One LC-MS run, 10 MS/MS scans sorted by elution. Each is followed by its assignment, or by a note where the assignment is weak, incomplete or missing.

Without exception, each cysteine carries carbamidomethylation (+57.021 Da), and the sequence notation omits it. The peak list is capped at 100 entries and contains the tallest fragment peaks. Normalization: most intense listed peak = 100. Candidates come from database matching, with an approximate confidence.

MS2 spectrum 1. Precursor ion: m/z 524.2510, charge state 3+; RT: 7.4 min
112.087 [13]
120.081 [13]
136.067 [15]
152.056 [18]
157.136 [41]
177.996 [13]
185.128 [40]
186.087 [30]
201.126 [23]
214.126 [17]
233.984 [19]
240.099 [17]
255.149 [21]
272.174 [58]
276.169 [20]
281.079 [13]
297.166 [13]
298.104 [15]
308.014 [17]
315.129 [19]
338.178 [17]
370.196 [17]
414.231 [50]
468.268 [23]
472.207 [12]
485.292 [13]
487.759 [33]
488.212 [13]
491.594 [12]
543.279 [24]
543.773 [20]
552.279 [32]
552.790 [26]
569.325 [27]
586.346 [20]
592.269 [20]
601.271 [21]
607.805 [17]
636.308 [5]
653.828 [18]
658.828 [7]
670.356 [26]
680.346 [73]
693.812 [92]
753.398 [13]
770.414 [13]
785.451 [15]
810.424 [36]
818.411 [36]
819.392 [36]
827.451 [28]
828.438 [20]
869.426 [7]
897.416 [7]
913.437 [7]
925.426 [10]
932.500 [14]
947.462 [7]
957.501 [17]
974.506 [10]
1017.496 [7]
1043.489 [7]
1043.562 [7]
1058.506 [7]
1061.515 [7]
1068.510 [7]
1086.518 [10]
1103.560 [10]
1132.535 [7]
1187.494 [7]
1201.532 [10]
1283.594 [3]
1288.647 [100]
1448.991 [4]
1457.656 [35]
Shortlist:
- LAGQEFGT(+79.97)TTGRPR | 65%
- LAGQEFGTT(+79.97)TGRPR | 25%
- LAGQEFGTTT(+79.97)GRPR | 10%
Positional isomers that this scan does not fully resolve.
Labelled peaks (top candidate):
ion	m/z
Imm-R-NH3	112.09
Imm-F	120.08
a2	157.14
b2	185.13
GQ internal	186.09
y2-NH3	255.15
y2	272.17
GQE internal	315.13
y8-H3PO4²⁺	414.23
y4-NH3	468.27
y4	485.29
y9-H3PO4²⁺	487.76
precursor-H3PO4³⁺	491.59
y10-H3PO4²⁺	552.28
y5-NH3	569.33
y5	586.35
y10-H2O²⁺	592.27
y10²⁺	601.27
y6-NH3	670.36
y13-H3PO4²⁺	680.35
y12²⁺	693.81
y7-H3PO4	770.41
y8-H3PO4	827.45
y8	925.43
y9-H3PO4	974.51
y10-H3PO4	1103.56
y10	1201.53
y12-H3PO4	1288.65
y13	1457.66

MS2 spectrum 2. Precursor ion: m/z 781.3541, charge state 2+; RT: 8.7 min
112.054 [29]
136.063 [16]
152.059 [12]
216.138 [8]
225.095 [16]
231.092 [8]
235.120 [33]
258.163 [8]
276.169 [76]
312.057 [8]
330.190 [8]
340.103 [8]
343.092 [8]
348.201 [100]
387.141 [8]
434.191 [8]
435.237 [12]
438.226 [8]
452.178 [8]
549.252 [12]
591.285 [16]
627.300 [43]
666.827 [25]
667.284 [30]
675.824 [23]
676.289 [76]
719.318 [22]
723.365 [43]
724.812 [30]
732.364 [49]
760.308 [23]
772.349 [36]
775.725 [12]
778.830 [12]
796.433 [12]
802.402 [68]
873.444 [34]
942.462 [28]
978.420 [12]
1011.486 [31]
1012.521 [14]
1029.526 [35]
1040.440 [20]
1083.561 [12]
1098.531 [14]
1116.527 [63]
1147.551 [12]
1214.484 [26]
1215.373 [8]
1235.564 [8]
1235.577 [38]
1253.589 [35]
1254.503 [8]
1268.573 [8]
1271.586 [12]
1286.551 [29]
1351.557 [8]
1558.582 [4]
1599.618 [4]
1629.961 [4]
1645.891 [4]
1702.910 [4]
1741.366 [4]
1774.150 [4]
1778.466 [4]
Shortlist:
- IPHSSS(+79.97)APNLSDTR | 95%
Explained intensity: 62%; Cleavages seen: 8 of 13
Labelled peaks:
ion	m/z
PH internal	235.12
y2	276.17
b3-H2O	330.19
b3	348.20
b4	435.24
b6-H3PO4	591.29
y12-H3PO4²⁺	627.30
y12-H2O²⁺	667.28
y13-H3PO4²⁺	675.82
y12²⁺	676.29
y13²⁺	724.81
precursor-H3PO4²⁺	732.36
b7	760.31
precursor-H2O²⁺	772.35
y7	802.40
y8	873.44
y9-H3PO4	942.46
y9	1040.44
y11-H3PO4	1116.53
y11	1214.48
y12-H3PO4	1253.59
b12	1286.55
y12	1351.56

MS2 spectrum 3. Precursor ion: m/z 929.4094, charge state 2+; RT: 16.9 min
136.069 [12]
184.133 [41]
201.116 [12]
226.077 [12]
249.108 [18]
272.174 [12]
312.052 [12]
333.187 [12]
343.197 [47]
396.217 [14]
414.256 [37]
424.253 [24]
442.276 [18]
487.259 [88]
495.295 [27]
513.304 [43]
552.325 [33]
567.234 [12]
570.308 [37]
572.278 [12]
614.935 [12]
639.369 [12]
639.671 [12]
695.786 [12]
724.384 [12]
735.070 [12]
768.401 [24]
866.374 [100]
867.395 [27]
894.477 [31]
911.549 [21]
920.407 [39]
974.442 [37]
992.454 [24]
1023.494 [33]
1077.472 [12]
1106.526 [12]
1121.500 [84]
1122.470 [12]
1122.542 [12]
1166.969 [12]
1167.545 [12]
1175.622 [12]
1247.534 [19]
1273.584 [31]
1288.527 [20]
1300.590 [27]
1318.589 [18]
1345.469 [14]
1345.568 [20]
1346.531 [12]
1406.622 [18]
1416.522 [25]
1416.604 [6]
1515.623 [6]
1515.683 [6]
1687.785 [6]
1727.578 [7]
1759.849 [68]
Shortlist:
- TVAAVAGS(+79.97)PGTPTT(+79.97)PGSAR | 75%
- TVAAVAGS(+79.97)PGTPT(+79.97)TPGSAR | 10%
Positional isomers that this scan does not fully resolve.
Labelled peaks (top candidate):
ion	m/z
y3	333.19
b4	343.20
b5-H2O	424.25
y5	487.26
b6-H2O	495.30
b6	513.30
y8-H3PO4	768.40
y8	866.37
b11-H3PO4	894.48
precursor-H2O²⁺	920.41
b11-H2O	974.44
b11	992.45
y11	1121.50
y13-H3PO4	1247.53
b14-H3PO4	1273.58
y14-H3PO4	1318.59
y15	1515.62

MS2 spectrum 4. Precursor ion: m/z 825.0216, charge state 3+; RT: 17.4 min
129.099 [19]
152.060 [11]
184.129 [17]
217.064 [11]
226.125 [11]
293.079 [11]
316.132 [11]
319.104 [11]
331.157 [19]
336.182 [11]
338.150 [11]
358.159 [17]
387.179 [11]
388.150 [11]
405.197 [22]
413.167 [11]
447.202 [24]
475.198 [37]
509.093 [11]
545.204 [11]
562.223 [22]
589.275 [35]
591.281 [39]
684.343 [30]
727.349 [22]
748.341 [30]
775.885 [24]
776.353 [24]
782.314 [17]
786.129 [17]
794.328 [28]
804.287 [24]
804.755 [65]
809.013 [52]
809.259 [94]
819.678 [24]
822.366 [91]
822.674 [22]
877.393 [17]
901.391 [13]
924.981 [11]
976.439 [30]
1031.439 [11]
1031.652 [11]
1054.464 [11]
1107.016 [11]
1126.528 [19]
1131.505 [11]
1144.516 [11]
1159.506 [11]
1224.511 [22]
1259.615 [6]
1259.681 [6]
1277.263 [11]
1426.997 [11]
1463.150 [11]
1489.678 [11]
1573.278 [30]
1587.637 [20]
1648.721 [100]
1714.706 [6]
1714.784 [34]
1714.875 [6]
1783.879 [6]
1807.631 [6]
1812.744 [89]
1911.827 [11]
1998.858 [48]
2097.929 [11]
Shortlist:
- M(+15.99)NGGVSVPQPEHPETDQRS(+79.97)PQS | 70%
- M(+15.99)NGGVSVPQPEHPETDQRSPQS(+79.97) | 20%
Positional isomers that this scan does not fully resolve.
Labelled peaks (top candidate):
ion	m/z
b3	319.10
y3	331.16
a5	447.20
b5	475.20
b6-NH3	545.20
b6	562.22
PQPEH internal	589.28
y6-H3PO4	684.34
y6	782.31
y13²⁺	794.33
b17-H2O²⁺	901.39
y10-H3PO4	1126.53
y10	1224.51
y13-H3PO4	1489.68
y13	1587.64
y15-H3PO4	1714.78
y15	1812.74
y16	1911.83
y17	1998.86
y18	2097.93

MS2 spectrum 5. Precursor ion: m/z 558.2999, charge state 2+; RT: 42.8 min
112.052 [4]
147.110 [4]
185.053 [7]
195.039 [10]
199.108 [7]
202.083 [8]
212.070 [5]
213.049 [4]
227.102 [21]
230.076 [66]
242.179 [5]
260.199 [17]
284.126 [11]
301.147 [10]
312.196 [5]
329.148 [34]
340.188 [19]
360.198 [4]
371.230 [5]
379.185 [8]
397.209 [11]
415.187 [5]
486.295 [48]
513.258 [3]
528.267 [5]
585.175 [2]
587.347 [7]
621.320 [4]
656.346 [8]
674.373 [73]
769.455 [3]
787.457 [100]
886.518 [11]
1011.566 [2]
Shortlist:
- DNVISTPEIK | 99%
Explained intensity: 83%; Cleavages seen: 6 of 9
Labelled peaks:
ion	m/z
TP internal	199.11
a2	202.08
b2-H2O	212.07
b2-NH3	213.05
PE internal	227.10
b2	230.08
y2	260.20
a3	301.15
b3	329.15
PEI internal	340.19
y3-H2O	371.23
STPE internal	415.19
y4	486.30
y5	587.35
y6	674.37
y7-H2O	769.46
y7	787.46
y8	886.52

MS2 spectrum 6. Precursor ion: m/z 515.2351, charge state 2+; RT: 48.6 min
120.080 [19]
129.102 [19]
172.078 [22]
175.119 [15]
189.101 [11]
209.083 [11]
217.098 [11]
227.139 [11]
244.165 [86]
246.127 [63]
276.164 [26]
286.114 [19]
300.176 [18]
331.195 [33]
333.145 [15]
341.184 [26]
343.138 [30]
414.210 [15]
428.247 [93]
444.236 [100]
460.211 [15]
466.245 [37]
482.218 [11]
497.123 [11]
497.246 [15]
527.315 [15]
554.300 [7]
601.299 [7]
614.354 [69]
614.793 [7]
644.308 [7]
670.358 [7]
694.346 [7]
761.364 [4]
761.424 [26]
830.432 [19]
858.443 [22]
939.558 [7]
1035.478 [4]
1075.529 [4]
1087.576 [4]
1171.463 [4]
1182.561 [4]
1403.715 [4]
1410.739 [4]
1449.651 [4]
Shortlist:
- TS(+79.97)FSVPSPK | 65%
- T(+79.97)SFSVPSPK | 35%
Positional isomers that this scan does not fully resolve.
Labelled peaks (top candidate):
ion	m/z
Imm-F	120.08
y1-H2O	129.10
y2-NH3	227.14
y2	244.17
y3	331.20
y4	428.25
precursor-H3PO4²⁺	466.25
y5	527.32
b6-H3PO4	601.30
y6	614.35
y7	761.42
y8-H3PO4	830.43

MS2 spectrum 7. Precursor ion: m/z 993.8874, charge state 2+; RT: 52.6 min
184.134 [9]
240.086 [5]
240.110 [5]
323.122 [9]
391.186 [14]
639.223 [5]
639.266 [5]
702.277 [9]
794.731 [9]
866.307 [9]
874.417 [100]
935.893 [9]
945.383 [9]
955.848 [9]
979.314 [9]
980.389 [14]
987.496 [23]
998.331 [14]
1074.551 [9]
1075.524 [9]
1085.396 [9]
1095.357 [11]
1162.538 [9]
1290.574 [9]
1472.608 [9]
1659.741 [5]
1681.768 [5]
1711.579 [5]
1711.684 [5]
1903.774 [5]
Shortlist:
- STSCY(+79.97)M(+15.99)SSLPSEAVDEK | 30%
- S(+79.97)TSCYM(+15.99)SSLPSEAVDEK | 20%
- STS(+79.97)CYM(+15.99)SSLPSEAVDEK | 15%
- STSCYM(+15.99)S(+79.97)SLPSEAVDEK | 10%
Positional isomers that this scan does not fully resolve.
Labelled peaks (top candidate):
ion	m/z
y3	391.19
y8	874.42
y9	987.50
y10	1074.55
b9-H2O	1095.36
y12-H2O	1290.57
y14	1711.68

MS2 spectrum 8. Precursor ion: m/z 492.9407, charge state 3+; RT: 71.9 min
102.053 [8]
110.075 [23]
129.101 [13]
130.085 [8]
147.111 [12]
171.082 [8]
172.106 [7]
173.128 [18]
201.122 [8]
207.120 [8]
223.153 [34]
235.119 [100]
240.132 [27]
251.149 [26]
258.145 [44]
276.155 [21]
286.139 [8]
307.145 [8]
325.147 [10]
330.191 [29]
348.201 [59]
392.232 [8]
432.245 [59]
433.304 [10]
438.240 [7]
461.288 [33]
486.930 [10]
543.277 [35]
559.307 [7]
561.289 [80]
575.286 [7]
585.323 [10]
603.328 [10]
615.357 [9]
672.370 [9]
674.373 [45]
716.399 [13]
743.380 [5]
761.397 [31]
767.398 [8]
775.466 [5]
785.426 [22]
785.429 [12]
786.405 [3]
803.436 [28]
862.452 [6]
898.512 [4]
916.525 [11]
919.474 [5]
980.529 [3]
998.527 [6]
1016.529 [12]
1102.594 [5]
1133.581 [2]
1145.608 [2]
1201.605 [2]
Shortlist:
- LPHLPGTSIEGVEK | 99%
Explained intensity: 77%; Cleavages seen: 11 of 13
Labelled peaks:
ion	m/z
Imm-E	102.05
y1-H2O	129.10
y1-NH3	130.09
y1	147.11
SI-CO internal	173.13
SI internal	201.12
PH internal	235.12
HL internal	251.15
y2-H2O	258.15
y2	276.16
EGV internal	286.14
b3-H2O	330.19
b3	348.20
y4	432.25
b4	461.29
precursor-H2O³⁺	486.93
y5-H2O	543.28
y5	561.29
PHLPGT internal	603.33
b6	615.36
y6	674.37
b7	716.40
y7	761.40
b8-H2O	785.43
b8	803.44
y8	862.45
b9-H2O	898.51
b9	916.53
y9	919.47
y10-H2O	998.53
y10	1016.53
b11	1102.59

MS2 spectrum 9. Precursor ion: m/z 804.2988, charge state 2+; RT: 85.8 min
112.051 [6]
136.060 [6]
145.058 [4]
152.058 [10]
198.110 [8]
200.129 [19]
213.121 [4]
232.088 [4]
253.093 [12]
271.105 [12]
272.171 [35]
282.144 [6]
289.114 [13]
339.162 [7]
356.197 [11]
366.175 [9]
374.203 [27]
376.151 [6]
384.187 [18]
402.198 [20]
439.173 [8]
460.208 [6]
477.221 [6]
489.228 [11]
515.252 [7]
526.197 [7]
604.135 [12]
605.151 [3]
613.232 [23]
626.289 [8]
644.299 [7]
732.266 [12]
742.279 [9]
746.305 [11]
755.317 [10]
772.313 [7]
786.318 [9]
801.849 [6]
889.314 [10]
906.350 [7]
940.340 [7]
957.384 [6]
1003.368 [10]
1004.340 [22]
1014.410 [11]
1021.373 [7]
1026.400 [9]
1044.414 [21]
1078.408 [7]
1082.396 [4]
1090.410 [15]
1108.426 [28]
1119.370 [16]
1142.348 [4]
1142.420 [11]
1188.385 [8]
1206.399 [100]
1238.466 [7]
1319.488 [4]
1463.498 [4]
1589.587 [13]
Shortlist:
- GSSGISDDM(+15.99)ESSS(+79.97)PR | 98%
Explained intensity: 61%; Cleavages seen: 11 of 14
Labelled peaks:
ion	m/z
b2	145.06
b4-H2O	271.11
y2	272.17
b4	289.11
a5	374.20
b5-H2O	384.19
b5	402.20
y3	439.17
b6	489.23
y5-H3PO4	515.25
y4	526.20
y5	613.23
y6-H3PO4	644.30
y13²⁺	732.27
y6	742.28
precursor-H3PO4²⁺	755.32
y7	889.31
y8-H3PO4	906.35
y8-CH4SO	940.34
y8	1004.34
y9-H3PO4	1021.37
b11	1082.40
y10-H3PO4	1108.43
y9	1119.37
y10-H2O	1188.39
y10	1206.40
b13-H3PO4	1238.47
y11	1319.49

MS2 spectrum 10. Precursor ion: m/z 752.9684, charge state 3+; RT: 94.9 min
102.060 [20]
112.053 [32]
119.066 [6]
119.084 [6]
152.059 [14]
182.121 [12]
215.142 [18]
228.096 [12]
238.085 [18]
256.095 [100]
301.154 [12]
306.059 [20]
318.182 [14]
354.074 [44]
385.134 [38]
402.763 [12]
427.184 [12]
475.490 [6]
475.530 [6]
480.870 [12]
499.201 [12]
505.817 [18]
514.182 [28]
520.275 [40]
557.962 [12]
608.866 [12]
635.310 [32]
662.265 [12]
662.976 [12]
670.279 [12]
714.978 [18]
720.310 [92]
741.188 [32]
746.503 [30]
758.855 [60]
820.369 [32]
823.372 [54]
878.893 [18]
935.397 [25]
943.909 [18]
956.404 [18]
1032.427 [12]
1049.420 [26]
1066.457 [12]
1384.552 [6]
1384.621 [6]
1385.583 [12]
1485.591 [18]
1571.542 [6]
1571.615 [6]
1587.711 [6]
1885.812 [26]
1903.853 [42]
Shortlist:
- S(+79.97)GEEEEPRDVNDNADTTNGK | 90%
Explained intensity: 62%; Cleavages seen: 8 of 19
Labelled peaks:
ion	m/z
b3-H3PO4	256.10
y3-NH3	301.15
y3	318.18
b3	354.07
b4-H3PO4	385.13
b5-H3PO4	514.18
y5	520.28
y6	635.31
b12-H3PO4²⁺	670.28
precursor-H3PO4³⁺	720.31
b6	741.19
y14²⁺	758.86
y8	820.37
y15²⁺	823.37
y16-H2O²⁺	878.89
y9	935.40
y17-NH3²⁺	943.91
y10-NH3	1032.43
y17-H2O	1885.81
y17	1903.85

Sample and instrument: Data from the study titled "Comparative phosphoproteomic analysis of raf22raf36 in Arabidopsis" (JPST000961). Derived from Arabidopsis thaliana. Phosphopeptide-enriched protein digests from Arabidopsis plants analysed by LC-MS/MS on a TripleTOF 5600. For digestion, trypsin was used. Instrument used: TripleTOF 5600.